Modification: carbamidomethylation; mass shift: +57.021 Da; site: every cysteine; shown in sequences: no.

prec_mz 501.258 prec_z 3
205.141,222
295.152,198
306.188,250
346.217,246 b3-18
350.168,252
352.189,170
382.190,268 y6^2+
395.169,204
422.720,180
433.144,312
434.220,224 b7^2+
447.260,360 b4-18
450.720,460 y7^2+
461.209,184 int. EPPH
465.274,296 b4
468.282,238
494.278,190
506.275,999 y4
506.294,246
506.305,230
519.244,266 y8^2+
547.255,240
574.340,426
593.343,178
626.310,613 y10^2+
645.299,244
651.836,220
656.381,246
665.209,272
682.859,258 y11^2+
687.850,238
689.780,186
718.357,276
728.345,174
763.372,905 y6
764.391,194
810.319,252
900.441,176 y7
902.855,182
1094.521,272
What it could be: {"HLITHHQEPPHR": "firm, 99%"}
Calculated mass: 1500.7698 Da
Share of listed intensity explained: 45%
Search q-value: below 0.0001

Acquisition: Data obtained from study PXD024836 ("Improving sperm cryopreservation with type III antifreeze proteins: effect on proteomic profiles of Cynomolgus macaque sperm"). Sample conditions: organism: Macaca fascicularis; material: sperm. Digested with trypsin. The instrument in this experiment was timsTOF Pro.